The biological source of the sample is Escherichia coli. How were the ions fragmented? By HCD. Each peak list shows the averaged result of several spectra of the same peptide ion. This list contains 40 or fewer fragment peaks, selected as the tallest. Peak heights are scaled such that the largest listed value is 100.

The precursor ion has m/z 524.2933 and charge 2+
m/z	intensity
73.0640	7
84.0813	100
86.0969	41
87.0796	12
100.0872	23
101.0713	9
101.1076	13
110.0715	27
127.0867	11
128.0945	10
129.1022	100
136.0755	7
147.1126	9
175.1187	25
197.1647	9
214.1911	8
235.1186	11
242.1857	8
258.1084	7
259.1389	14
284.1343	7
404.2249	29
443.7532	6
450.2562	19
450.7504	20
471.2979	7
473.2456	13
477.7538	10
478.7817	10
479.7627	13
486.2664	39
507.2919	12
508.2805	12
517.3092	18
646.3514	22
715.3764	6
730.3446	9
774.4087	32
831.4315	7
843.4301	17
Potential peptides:
* KL(+31.99)QELGATR | 0.99
Molecular formula: C43H78N14O16 | Calculated mass: 1046.5720 Da | Share of listed intensity explained: 40% | Cleavages seen: 5 of 8 | Protein match: Large ribosomal subunit protein uL18 (rplR, P0C018) | Taxon: Escherichia coli | Residues whose order the peaks leave open: K1-L2, G6-T8
Marked peaks: 175.12 y1 | 404.22 y4 | 517.31 y5 | 646.35 y6 | 774.41 y7 | 259.14 y2-NH3 | 101.11 a1 | 84.08 immonium K-NH3 | 86.10 immonium L/I | 101.07 immonium Q